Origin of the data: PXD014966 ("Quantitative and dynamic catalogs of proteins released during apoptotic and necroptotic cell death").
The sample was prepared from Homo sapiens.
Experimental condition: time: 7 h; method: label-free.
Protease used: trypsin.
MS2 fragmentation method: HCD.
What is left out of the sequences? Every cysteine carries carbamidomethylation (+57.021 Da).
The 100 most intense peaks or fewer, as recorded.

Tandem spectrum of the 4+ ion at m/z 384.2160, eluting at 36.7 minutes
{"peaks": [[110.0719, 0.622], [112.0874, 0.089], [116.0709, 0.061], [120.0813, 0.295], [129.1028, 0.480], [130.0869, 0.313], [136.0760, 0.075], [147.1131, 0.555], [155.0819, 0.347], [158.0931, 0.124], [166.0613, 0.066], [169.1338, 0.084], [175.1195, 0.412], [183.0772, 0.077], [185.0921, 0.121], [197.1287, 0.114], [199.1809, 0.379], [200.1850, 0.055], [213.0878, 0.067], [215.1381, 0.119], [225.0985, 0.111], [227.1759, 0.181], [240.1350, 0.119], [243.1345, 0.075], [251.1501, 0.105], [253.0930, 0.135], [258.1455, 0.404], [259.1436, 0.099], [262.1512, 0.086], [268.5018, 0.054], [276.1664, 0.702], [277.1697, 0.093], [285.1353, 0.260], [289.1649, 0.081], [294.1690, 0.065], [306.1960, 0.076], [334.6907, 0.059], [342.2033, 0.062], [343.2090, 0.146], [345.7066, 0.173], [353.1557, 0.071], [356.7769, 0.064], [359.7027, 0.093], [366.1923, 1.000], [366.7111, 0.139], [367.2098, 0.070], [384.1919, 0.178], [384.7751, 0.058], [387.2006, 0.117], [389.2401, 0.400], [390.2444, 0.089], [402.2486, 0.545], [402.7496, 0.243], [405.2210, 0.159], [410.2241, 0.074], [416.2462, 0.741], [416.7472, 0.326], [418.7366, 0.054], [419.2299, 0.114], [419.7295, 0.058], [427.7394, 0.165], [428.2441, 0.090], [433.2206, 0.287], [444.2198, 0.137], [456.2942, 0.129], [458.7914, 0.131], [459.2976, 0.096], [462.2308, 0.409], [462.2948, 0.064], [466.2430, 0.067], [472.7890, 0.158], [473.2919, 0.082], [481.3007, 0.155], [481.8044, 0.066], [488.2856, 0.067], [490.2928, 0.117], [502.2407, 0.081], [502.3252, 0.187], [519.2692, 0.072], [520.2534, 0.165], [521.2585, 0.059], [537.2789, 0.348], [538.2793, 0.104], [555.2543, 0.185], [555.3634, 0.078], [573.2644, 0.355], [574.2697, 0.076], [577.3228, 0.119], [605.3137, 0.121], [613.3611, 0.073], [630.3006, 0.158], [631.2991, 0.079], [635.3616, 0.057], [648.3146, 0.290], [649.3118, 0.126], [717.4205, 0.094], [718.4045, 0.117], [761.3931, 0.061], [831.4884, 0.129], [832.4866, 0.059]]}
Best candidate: LLDHRPVIQGETR
Reliability: 0.90
Other contenders: nothing close
Mods: none
Monoisotopic mass: 1532.8423 Da
Precursor error: -4.8 ppm
Bond coverage: 10 of 12
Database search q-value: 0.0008
Species: Homo sapiens
Order not shown by the fragments: G10-E11
Ions assigned: y1 = 175.1195, y2 = 276.1664, y4 = 462.2308, b2 = 227.1759, b3 = 342.2033, b4++ = 240.1350, b5 = 635.3616, b6++ = 366.7111, b7 = 831.4884, b7++ = 416.2462, b8++ = 472.7890, y1-NH3 = 158.0931, y2-NH3 = 259.1436, y3-H2O = 387.2006, y4-H2O = 444.2198, y5-NH3 = 573.2644, a2 = 199.1809, internal-HRPV = 490.2928, H immonium = 110.0719, R-NH3 immonium = 112.0874, a2 isotope = 200.1850, y2 isotope = 277.1697, b6++ isotope = 367.2098, b7++ isotope = 416.7472, b8++ isotope = 473.2919, y5-NH3 isotope = 574.2697, b7 isotope = 832.4866